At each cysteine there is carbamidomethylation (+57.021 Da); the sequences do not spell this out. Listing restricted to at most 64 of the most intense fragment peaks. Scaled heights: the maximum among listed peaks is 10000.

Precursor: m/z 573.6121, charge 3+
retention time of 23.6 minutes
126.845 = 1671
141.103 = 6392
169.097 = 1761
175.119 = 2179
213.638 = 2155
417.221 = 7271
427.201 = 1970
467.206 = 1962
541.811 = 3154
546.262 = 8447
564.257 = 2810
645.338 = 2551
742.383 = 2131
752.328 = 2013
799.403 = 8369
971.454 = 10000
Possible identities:
#1 APGSANHIGDGPVEGGQR (probable)
Modifications: none
Chemical formula: C70H111N25O26
Mass error: +0.7 ppm
Bond coverage: 7 of 17
Protein: Uncharacterized protein (NMQ05_10755, A0ACD4B292)
Residues: 154-171
Order not shown by the fragments: A1-P2, G3-I8, G9-D10, P12-V13, G15-Q17
Fragment assignments: 971.454: y10 | 546.262: y5 | 799.403: y8 | 417.221: y4 | 141.103: a2 | 175.119: y1 | 742.383: y7 | 169.097: b2

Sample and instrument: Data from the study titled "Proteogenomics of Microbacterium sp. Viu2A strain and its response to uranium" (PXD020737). The biological material was derived from Microbacterium sp. Experimental condition: strain: Viu2A. The peptides result from digestion with trypsin. Note that the instrument was Q Exactive HF.